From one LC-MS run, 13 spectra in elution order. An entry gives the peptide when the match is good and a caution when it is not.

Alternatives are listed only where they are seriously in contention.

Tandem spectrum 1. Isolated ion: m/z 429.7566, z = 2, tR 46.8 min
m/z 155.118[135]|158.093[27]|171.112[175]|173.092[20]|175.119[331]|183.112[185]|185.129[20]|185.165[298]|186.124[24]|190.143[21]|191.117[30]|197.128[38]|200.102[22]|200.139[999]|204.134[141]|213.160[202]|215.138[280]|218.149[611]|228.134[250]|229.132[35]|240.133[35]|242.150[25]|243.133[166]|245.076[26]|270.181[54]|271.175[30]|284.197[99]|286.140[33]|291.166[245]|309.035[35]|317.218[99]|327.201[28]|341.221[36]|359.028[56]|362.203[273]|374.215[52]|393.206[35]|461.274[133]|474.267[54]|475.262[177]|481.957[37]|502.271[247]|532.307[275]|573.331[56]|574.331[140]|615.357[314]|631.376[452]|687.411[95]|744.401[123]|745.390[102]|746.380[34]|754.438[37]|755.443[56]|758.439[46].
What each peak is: {"173.09": "y4-NH3++", "186.12": "y2-H2O", "200.14": "a2", "204.13": "y2", "228.13": "b2", "242.15": "AVA internal", "270.18": "VAV internal", "284.20": "IVA internal", "291.17": "y3", "327.20": "b3", "362.20": "y4", "461.27": "y5", "532.31": "y6", "631.38": "y7"}
Proposed sequence: NIVAVASGK
Match confidence: 99%
Other candidates: -
Order not shown by the fragments: N1-I2, G8-K9
Likely also present: LELGAQAR (2+), giving y1 175.12, b2 243.13, y3 374.22, y5 502.27, y6 615.36, y7 744.40

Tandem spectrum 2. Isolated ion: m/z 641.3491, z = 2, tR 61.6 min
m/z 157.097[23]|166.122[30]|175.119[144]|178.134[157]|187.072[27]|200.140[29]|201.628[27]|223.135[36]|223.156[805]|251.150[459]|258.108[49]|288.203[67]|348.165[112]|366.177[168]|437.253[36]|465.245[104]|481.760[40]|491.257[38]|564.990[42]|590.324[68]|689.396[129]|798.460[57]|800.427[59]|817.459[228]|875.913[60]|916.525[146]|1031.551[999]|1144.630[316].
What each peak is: {"175.12": "y1", "223.16": "a2", "251.15": "b2", "348.17": "b3-H2O", "366.18": "b3", "437.25": "a4", "465.25": "b4", "491.26": "y4", "590.32": "y5", "689.40": "y6", "800.43": "y7-NH3", "817.46": "y7", "916.53": "y8", "1031.55": "y9", "1144.63": "y10"}
Proposed sequence: HIDVQVVSQTR
Match confidence: 99%
Other candidates: -
Order not shown by the fragments: S8-T10

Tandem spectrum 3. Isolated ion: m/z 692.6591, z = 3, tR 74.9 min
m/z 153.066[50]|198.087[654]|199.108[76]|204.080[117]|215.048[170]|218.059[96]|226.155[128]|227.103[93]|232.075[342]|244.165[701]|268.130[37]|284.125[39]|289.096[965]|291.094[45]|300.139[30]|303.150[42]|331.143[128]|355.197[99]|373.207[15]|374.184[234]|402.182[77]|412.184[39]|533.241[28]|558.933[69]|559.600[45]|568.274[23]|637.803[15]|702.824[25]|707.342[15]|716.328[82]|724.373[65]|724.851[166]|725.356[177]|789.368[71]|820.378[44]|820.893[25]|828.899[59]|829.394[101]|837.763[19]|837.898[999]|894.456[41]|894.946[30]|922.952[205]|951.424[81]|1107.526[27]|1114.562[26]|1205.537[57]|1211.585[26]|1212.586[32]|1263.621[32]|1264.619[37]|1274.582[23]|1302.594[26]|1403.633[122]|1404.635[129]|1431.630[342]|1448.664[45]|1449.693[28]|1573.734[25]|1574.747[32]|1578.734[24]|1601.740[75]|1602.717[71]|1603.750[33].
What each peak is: {"199.11": "PE-CO internal", "204.08": "a2", "218.06": "C(cam)G internal", "226.16": "y2-H2O", "227.10": "PE internal", "232.08": "b2", "244.17": "y2", "284.13": "PEG internal", "289.10": "b3", "331.14": "C(cam)GL internal", "355.20": "y3-H2O", "373.21": "y3", "374.18": "a4", "402.18": "b4", "412.18": "PEGQ internal", "533.24": "y4", "568.27": "PEGQGV internal", "724.85": "y13++", "725.36": "y13++ iso1", "789.37": "y14++", "828.90": "y15-H2O++", "829.39": "y15-H2O++ iso1", "837.90": "y15++", "922.95": "y17++", "951.42": "y8", "1107.53": "y9", "1263.62": "y11", "1264.62": "y11 iso1"}
Proposed sequence: AC(cam)GLPEGQGVRPGTYC(cam)EPK
Match confidence: 99%
Other candidates: -
Order not shown by the fragments: A1-C2, G7-Q8, G9-V10, P12-Y15, P18-K19

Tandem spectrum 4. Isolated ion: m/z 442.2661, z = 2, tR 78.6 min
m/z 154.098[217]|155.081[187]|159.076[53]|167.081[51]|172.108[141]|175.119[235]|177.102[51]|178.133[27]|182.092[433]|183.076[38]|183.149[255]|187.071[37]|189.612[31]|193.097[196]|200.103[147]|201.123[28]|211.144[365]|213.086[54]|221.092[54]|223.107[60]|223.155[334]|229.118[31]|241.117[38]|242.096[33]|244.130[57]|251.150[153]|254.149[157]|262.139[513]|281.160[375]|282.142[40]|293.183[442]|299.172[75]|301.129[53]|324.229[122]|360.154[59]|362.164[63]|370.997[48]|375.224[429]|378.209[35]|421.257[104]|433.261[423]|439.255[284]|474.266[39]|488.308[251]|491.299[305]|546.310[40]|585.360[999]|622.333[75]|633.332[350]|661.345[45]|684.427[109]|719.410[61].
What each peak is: {"172.11": "a2", "182.09": "b2-H2O", "183.08": "b2-NH3", "183.15": "PL-CO internal", "200.10": "b2", "201.12": "LD-CO internal", "211.14": "PL internal", "229.12": "LD internal", "244.13": "y2-H2O", "262.14": "y2", "281.16": "b3-H2O", "282.14": "b3-NH3", "293.18": "y5++", "299.17": "b3", "324.23": "PLL internal", "375.22": "y3", "378.21": "b4-H2O", "433.26": "precursor-H2O++", "439.26": "PLLD internal", "488.31": "y4", "491.30": "b5-H2O", "585.36": "y5", "684.43": "y6", "719.41": "b7-H2O"}
Proposed sequence: QAVPLLDK
Match confidence: 99%
Other candidates: -
Order not shown by the fragments: Q1-A2, D7-K8

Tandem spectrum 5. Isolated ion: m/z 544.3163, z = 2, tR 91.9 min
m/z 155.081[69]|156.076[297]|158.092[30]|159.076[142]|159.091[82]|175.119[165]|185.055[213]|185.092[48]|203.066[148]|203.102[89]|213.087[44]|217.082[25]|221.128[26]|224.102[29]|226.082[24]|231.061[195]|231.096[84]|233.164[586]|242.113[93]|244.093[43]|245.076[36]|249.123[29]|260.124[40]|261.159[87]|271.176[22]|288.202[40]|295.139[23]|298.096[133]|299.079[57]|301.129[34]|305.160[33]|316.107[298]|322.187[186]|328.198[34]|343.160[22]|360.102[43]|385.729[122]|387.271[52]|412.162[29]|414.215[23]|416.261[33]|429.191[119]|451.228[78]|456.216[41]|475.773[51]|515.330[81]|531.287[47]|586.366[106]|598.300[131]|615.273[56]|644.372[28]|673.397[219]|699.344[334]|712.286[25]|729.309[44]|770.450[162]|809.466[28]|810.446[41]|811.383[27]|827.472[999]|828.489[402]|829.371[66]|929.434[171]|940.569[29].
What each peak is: {"158.09": "y1-NH3", "175.12": "y1", "224.10": "GPS-H2O internal", "233.16": "a2", "242.11": "GPS internal", "261.16": "b2", "271.18": "y2-NH3", "288.20": "y2", "328.20": "y6-H2O++", "385.73": "y7++", "387.27": "y3", "515.33": "y4", "586.37": "y5", "673.40": "y6", "770.45": "y7", "809.47": "y8-H2O", "810.45": "y8-NH3", "827.47": "y8"}
Proposed sequence: FIGPSAQVIR
Match confidence: 99%
Other candidates: -
Order not shown by the fragments: F1-I2
Likely also present: SATETFEFR (2+), giving b2 159.08, b3 260.12, y2 322.19, y3 451.23, y4 598.30, y5 699.34, y7 929.43

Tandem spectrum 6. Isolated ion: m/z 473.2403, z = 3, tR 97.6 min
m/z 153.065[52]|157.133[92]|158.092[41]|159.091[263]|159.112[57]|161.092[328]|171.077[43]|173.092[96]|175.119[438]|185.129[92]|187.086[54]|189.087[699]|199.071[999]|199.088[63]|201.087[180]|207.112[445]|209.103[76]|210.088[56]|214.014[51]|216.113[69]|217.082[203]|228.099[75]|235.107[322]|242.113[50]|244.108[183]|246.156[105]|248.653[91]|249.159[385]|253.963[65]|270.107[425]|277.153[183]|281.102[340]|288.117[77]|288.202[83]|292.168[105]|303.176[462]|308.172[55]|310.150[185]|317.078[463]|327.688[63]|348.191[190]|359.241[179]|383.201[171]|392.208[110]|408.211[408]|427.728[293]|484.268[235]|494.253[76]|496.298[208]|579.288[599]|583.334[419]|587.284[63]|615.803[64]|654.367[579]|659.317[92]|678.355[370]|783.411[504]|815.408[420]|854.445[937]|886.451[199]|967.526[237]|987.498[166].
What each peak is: {"157.13": "LA-CO internal", "158.09": "y1-NH3", "173.09": "TA internal", "175.12": "y1", "185.13": "LA internal", "189.09": "a2", "199.07": "b2-H2O", "201.09": "AE internal", "207.11": "AY-CO internal", "217.08": "b2", "235.11": "AY internal", "246.16": "y2", "248.65": "y4++", "249.16": "YL-CO internal", "270.11": "b3-H2O", "277.15": "YL internal", "288.12": "b3", "292.17": "y5++", "327.69": "y6++", "348.19": "AYL internal", "359.24": "y3", "383.20": "y7-H2O++", "392.21": "y7++", "427.73": "y8++", "484.27": "y9++", "496.30": "y4", "583.33": "y5", "654.37": "y6", "783.41": "y7", "854.45": "y8", "967.53": "y9"}
Proposed sequence: DTAYLAEASHIAR
Match confidence: 99%
Other candidates: -
Order not shown by the fragments: D1-T2
Likely also present: TSGWTAHVFEQR (3+), giving y2 303.18, y4 579.29, y5 678.36, y7 886.45, y8 987.50

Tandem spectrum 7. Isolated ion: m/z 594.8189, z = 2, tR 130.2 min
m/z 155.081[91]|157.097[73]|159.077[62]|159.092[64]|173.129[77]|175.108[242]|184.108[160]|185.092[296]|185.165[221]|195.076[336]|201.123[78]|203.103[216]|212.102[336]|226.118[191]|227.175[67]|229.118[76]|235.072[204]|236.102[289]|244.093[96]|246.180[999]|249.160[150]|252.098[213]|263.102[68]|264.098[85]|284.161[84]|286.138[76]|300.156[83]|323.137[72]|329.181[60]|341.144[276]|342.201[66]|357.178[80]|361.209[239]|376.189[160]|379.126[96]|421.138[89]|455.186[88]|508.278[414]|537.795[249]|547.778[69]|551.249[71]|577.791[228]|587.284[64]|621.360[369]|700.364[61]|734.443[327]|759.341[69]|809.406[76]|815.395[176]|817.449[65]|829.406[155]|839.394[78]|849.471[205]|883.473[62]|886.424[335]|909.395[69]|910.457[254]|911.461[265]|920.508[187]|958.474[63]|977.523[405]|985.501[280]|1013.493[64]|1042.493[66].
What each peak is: {"155.08": "PG internal", "184.11": "a2", "195.08": "b2-NH3", "201.12": "DI-CO internal", "212.10": "b2", "226.12": "PGA internal", "227.18": "II internal", "229.12": "DI internal", "244.09": "GAD internal", "246.18": "y2", "252.10": "b3-NH3", "263.10": "FD internal", "300.16": "ADI internal", "323.14": "b4-NH3", "341.14": "PGAD internal", "342.20": "DII internal", "357.18": "GADI internal", "361.21": "y3", "376.19": "IFD internal", "455.19": "b5", "508.28": "y4", "537.80": "y10++", "551.25": "b6-NH3", "621.36": "y5", "734.44": "y6", "849.47": "y7", "920.51": "y8", "977.52": "y9"}
Proposed sequence: NPGADIIFDVK
Match confidence: 99%
Other candidates: -
Order not shown by the fragments: V10-K11

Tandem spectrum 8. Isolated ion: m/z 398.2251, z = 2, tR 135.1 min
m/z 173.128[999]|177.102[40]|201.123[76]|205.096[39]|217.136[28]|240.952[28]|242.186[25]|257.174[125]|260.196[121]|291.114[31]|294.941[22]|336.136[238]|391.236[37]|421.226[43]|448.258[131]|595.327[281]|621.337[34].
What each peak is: {"173.13": "a2", "177.10": "FG-CO internal", "201.12": "b2", "205.10": "FG internal", "242.19": "y2-H2O", "260.20": "y2", "336.14": "FGM internal", "391.24": "y3", "448.26": "y4", "595.33": "y5"}
Proposed sequence: SLFGMIK
Match confidence: 99%
Other candidates: -
Order not shown by the fragments: S1-L2, I6-K7

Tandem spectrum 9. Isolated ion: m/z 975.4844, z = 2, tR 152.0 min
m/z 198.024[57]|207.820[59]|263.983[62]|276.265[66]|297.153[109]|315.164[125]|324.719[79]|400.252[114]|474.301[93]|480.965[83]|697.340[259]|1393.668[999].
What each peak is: {"297.15": "b3-H2O", "315.16": "b3", "474.30": "y4", "697.34": "y12++", "1393.67": "y12"}
Proposed sequence: VTNLEPGLC(cam)ESEFSLVR
Match confidence: 60%
Other candidates: -

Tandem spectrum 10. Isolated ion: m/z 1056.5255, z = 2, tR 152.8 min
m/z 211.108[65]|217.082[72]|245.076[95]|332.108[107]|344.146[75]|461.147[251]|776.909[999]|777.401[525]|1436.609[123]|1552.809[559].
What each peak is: {"217.08": "b2", "245.08": "ED internal", "332.11": "b3", "344.15": "DEV internal", "461.15": "b4", "776.91": "y15++", "1552.81": "y15"}
Proposed sequence: SEDEVPPNVDASLLVEAAEK
Match confidence: 60%
Other candidates: -

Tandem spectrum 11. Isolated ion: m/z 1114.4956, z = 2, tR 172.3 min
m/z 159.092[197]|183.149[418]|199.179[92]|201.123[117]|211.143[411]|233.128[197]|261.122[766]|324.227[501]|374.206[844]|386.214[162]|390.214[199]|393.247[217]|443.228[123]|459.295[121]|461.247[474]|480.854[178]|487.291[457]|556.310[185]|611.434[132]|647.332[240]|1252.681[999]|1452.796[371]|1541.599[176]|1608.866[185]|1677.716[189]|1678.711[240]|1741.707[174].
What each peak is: {"159.09": "imm W", "183.15": "PI-CO internal", "201.12": "IS internal", "211.14": "PI internal", "233.13": "a2", "261.12": "b2", "324.23": "PII internal", "374.21": "b3", "390.21": "y3", "459.30": "a4", "461.25": "y4", "487.29": "b4", "556.31": "b5-H2O", "647.33": "y5", "1541.60": "y13", "1741.71": "y15"}
Proposed sequence: YPIISIEDGM(ox)DESDWAGWK
Match confidence: 90%
Other candidates: -
Order not shown by the fragments: Y1-P2, S5-I6, E7-D14, G17-K19

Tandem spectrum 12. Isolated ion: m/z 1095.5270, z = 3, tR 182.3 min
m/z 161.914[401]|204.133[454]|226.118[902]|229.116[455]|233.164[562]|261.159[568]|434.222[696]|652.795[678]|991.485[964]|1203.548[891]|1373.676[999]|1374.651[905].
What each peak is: {"204.13": "y2", "226.12": "PQ internal", "229.12": "LD internal", "233.16": "a2", "261.16": "b2", "434.22": "y4", "1203.55": "y11", "1373.68": "y13"}
Proposed sequence: LFPQTATGFQLQSSEFEGLDLEAGHFTEGK
Match confidence: 60%
Other candidates: -

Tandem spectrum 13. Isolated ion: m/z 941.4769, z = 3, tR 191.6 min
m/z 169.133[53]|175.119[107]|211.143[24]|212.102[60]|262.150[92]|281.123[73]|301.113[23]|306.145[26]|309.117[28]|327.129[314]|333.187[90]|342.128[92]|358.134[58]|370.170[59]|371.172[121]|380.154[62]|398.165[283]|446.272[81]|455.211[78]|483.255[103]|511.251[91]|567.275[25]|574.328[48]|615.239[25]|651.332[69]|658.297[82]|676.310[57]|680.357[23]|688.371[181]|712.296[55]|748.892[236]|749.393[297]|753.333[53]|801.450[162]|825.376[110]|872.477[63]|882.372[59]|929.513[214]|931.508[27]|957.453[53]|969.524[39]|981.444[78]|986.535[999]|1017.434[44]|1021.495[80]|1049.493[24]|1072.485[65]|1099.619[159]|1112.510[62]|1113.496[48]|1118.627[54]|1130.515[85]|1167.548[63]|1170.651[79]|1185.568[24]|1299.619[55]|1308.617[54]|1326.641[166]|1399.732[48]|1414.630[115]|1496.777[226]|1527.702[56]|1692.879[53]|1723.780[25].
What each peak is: {"175.12": "y1", "211.14": "PL internal", "212.10": "PGG internal", "262.15": "y2", "301.11": "GGDA internal", "306.15": "b3", "327.13": "PGGD internal", "333.19": "y3", "342.13": "PDE internal", "371.17": "PLC(cam) internal", "398.17": "PGGDA internal", "446.27": "y4", "455.21": "PDEL internal", "511.25": "PGGDAI internal", "574.33": "y5", "651.33": "PDELPV internal", "658.30": "b6-H2O", "676.31": "b6", "688.37": "y6", "712.30": "PLC(cam)PDE internal", "748.89": "y16++", "749.39": "y16++ iso1", "801.45": "y7", "929.51": "y9", "986.54": "y10", "1017.43": "b9", "1099.62": "y11", "1112.51": "b10-H2O", "1130.52": "b10", "1170.65": "y12", "1308.62": "b12-H2O", "1326.64": "b12", "1399.73": "y15", "1496.78": "y16", "1723.78": "b17"}
Proposed sequence: GFTPLC(cam)PDELPVPGGDAIGGALNQLASR
Match confidence: 99%
Other candidates: -
Order not shown by the fragments: G1-T3, P4-C6, P7-E9, P11-V12, G14-D16, G20-A21

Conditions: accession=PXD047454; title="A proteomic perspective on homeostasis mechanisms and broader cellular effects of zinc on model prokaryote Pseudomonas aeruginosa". Derived from Pseudomonas aeruginosa PAO1. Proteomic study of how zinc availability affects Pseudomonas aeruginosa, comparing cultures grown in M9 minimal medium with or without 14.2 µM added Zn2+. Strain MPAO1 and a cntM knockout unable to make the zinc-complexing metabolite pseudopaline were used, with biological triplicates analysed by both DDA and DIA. Sample conditions: material: cells; medium: M9 minimal medium; time: 16 h (mid-log phase). Peptides were produced with trypsin as the protease. The peptides were measured on Q Exactive.